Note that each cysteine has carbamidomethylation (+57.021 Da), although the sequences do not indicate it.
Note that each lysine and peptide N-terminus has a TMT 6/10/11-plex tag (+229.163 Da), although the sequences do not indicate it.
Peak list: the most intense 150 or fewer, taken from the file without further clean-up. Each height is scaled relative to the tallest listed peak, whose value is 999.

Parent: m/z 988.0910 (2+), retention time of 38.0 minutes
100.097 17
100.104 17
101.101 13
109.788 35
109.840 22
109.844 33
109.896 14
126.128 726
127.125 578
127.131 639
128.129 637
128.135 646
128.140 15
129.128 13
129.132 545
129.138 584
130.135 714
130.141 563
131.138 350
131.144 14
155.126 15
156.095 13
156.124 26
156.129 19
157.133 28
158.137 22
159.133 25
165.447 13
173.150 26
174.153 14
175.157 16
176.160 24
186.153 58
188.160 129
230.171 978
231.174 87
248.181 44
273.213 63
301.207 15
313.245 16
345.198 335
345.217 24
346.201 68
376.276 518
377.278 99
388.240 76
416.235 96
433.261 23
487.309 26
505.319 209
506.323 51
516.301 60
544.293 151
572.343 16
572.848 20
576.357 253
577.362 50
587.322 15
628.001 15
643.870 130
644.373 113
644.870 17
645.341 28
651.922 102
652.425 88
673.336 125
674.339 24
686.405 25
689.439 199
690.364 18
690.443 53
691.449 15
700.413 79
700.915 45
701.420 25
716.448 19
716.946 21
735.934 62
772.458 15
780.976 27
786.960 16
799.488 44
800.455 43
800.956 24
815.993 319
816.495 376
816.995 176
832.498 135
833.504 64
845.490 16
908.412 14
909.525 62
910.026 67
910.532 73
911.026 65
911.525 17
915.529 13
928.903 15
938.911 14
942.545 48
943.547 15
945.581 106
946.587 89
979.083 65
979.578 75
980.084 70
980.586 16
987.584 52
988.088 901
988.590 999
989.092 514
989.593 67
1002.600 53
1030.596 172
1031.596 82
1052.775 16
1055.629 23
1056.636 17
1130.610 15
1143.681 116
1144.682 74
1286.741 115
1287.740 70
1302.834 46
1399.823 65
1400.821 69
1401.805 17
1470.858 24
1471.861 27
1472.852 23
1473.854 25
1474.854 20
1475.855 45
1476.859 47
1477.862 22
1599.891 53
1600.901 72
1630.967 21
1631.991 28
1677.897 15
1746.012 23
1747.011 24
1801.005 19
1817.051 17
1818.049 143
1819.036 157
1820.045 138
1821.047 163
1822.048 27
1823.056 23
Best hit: DAQEKLE[Methyl]LAEK
Est. probability: 90%
Calculated mass: 1974.1606 Da
Share of listed intensity explained: 86%
Backbone bonds with an ion: 10 of 10
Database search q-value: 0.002
Precursor neutral mass: 1974.167 Da
Peak labels:
y1 +K: 376.276
y2 +E: 505.319
y3 +A: 576.357
y4 +L: 689.439
y5 +E[Methyl]: 832.498
y6 +L: 945.581
y7 +K: 1302.834
y7^2: 651.922
y8^2 +E: 716.448
y10 +AQ: 1630.967
y10^2: 815.993
b1 +D: 345.198
b2 +A: 416.235
b3 +Q: 544.293
b4 +E: 673.336
b5 +K: 1030.596
b6 +L: 1143.681
b6^2: 572.343
b7 +E[Methyl]: 1286.741
b7^2: 643.870
b8 +L: 1399.823
b8^2: 700.413
b9 +A: 1470.858
b9^2: 735.934
b10 +E: 1599.891
b10^2: 800.455
y2-H2O: 487.309
a2: 388.240
a3: 516.301
a4: 645.341
a5: 1002.600
precursor-H2O^2: 979.083
precursor^2: 988.088
internal AQEK: 686.405
cleaved tag: 230.171
reporter ion: 126.128
reporter ion: 127.125
reporter ion: 127.131
reporter ion: 128.129
reporter ion: 128.135
reporter ion: 128.140
reporter ion: 129.128
reporter ion: 129.132
reporter ion: 129.138
reporter ion: 130.135
reporter ion: 130.141
reporter ion: 131.138
reporter ion: 131.144
cleaved tag iso1: 231.174
b1 iso1: 346.201
y1 iso1: 377.278
y2 iso1: 506.323
b6^2 iso1: 572.848
y3 iso1: 577.362
b7^2 iso1: 644.373
b7^2 iso2: 644.870
y7^2 iso1: 652.425
b4 iso1: 674.339
y4 iso1: 690.443
y4 iso2: 691.449
b8^2 iso1: 700.915
b8^2 iso2: 701.420
y8^2 iso1: 716.946
b10^2 iso1: 800.956
y10^2 iso1: 816.495
y10^2 iso2: 816.995
y5 iso1: 833.504
y6 iso1: 946.587
precursor-H2O^2 iso1: 979.578
precursor-H2O^2 iso2: 980.084
precursor-H2O^2 iso3: 980.586
precursor^2 iso1: 988.590
precursor^2 iso2: 989.092
precursor^2 iso3: 989.593
b5 iso1: 1031.596
b6 iso1: 1144.682
b7 iso1: 1287.740
b8 iso1: 1400.821
b9 iso1: 1471.861
b10 iso1: 1600.901

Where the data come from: The sample material stems from Mus musculus. The sample: strain: C57BL/6 background; material: tibialis anterior muscle; health: mixed: healthy and Duchenne muscular dystrophy models; time: 80 weeks of age; multiplexed genotypes: wild type, mdx, mdx52 (3 mice each); fraction: IEF fraction 61. Protease used: trypsin. MS2 spectra: HCD, acquired on Q Exactive.